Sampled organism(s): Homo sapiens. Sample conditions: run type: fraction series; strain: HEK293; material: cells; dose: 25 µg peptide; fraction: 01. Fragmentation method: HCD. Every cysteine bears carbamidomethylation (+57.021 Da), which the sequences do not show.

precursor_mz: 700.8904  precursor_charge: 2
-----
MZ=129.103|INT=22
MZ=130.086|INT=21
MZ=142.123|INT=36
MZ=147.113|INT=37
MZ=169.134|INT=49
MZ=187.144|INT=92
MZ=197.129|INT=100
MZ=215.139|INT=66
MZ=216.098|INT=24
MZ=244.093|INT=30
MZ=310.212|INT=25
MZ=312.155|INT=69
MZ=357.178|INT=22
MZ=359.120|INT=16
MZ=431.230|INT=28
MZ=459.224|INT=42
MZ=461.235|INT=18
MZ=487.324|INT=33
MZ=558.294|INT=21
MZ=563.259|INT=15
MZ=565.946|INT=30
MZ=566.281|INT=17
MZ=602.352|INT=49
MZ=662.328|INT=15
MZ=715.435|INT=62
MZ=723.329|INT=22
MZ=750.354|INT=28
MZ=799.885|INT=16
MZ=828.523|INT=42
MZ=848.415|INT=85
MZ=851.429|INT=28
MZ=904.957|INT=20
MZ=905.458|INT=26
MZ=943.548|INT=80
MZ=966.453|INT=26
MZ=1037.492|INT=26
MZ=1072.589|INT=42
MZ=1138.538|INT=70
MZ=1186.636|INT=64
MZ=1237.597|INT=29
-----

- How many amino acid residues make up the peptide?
  Peptide length = 12 residues.

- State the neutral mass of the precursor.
  Taking the proton mass 1.00728 off the m/z and then multiplying by 2 gives 1399.766 Da.

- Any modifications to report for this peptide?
  Nope.

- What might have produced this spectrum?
  LTNEDLLDQLVK
Estimated confidence: secure
Alternatives: none close

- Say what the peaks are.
  b_2-H2O 197.129, a_2 187.144, y_8 943.548, b_3-NH3 312.155, b_2 215.139, y_10 1186.636, y_6 715.435, y_5 602.352, y_9 1072.589, y_7 828.523, y_1 147.113, y_4 487.324, internal-NE 244.093, internal-TN 216.098, y_1-H2O 129.103, internal-LDQ 357.178, y_1-NH3 130.086, internal-NED 359.120

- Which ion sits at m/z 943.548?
  At m/z 943.548: y_8, corresponding to the last 8 residues (DLLDQLVK), charge 1+.

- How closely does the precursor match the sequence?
  Taking 700.8852 as the calculated m/z, the error equals +7.4 ppm.

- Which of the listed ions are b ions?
  b2.